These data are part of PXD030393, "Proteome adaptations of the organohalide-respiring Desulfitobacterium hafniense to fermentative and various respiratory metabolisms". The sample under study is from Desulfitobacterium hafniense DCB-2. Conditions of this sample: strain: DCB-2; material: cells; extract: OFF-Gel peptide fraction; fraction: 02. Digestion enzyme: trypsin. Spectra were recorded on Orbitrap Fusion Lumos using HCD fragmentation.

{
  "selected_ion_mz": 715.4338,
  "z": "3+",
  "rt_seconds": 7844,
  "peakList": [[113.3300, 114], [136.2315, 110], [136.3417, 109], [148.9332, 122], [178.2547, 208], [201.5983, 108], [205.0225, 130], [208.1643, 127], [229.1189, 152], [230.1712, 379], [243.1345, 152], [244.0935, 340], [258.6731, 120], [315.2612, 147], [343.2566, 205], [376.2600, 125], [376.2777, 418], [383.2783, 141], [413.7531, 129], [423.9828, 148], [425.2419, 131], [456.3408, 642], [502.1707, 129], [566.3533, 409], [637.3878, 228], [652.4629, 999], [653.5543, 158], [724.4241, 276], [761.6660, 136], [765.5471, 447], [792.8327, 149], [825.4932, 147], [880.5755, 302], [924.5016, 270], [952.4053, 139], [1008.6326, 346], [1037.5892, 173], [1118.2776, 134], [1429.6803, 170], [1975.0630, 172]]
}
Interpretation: (+229.16)-LIPVLDQVLEASAW(+3.99)K(+229.16) [good]
Elemental formula: C94[13C]8H168N20[15N]2O27 | Monoisotopic mass: 2143.2658 Da | Bonds covered: 12 of 14 | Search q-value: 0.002 | Organism: Desulfitobacterium hafniense | Observed mass: 2143.280 Da
Assigned peaks:
mz,ion
376.2777,y(1) +K(+229.16)
566.3533,y(2) +W(+3.99)
637.3878,y(3) +A
724.4241,y(4) +S
924.5016,y(6) +EA
1037.5892,y(7) +L
343.2566,b(1) +(+229.16)-L
456.3408,b(2) +I
652.4629,b(4) +PV
765.5471,b(5) +L
880.5755,b(6) +D
1008.6326,b(7) +Q
315.2612,a(1)
229.1189,internal LD
243.1345,internal LE
244.0935,internal DQ
425.2419,internal PVLD
230.1712,cleaved tag